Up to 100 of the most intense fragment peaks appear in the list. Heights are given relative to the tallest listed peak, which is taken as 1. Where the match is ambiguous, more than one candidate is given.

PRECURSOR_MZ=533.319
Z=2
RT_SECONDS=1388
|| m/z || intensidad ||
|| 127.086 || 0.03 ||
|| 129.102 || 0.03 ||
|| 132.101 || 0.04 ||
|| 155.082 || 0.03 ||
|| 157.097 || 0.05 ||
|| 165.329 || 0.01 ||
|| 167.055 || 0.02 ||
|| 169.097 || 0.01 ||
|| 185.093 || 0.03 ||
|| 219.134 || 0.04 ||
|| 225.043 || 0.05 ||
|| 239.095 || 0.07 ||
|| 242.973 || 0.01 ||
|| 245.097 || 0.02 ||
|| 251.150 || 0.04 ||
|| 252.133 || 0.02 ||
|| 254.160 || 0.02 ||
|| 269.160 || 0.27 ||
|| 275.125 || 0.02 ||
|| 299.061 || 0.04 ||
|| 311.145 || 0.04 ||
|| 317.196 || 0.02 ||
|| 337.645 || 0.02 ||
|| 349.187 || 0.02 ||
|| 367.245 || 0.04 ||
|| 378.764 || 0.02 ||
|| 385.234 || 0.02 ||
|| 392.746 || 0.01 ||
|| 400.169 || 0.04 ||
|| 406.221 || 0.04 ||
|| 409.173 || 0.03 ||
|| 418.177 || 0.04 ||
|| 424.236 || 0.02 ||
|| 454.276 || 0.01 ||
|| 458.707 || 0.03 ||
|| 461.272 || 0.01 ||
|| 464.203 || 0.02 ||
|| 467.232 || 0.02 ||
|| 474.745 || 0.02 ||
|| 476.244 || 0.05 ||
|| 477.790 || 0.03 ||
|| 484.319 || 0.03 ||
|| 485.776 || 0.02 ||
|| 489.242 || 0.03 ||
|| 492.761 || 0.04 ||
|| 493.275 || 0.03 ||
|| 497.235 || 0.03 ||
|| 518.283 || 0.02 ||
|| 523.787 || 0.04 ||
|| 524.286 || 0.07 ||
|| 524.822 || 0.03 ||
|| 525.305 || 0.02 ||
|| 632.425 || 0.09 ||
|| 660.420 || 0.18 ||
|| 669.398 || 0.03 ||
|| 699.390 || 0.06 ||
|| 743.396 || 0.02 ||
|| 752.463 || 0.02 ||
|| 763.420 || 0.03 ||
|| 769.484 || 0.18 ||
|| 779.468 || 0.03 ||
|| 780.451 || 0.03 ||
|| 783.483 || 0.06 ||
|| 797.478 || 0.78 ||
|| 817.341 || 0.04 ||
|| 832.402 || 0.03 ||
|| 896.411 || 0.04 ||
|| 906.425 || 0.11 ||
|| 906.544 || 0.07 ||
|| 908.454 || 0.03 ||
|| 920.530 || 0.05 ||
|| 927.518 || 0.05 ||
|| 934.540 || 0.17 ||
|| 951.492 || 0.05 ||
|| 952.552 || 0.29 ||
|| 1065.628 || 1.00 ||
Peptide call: RPIPPVHHL (almost certain, 99%)
Modifications: none
Molecular formula: C50H80N16O10
Calculated monoisotopic mass: 1064.6243 Da
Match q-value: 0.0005
Protein match: Homeobox protein Meis2 (MEIS2, O14770)
Organism: Homo sapiens
Stretches of unproven order: R1-P2, P4-V6
Interpreted peaks: 132.101 y1; 251.150 y2-H2O; 254.160 b2; 269.160 y2; 367.245 b3; 406.221 y3; 632.425 a6; 660.420 b6; 699.390 y6; 769.484 a7; 779.468 b7-H2O; 780.451 b7-NH3; 797.478 b7; 906.544 a8; 934.540 b8; 1065.628 prec

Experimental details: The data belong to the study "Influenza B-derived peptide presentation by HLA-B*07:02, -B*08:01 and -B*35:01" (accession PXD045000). The sample derives from Homo sapiens. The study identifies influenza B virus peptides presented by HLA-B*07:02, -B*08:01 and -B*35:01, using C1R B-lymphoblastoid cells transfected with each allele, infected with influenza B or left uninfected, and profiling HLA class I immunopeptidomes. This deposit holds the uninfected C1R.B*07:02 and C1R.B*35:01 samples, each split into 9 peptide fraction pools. Conditions of this sample: strain: C1R.B*07:02; material: B-lymphoblastoid cells; genotype: transfected with HLA-B*07:02; treatment: uninfected; extract: HLA class I peptides immunopurified with W6/32 antibody; fraction: pool 2. Peptides analyzed as is, no protease digest. Data acquired on Q Exactive.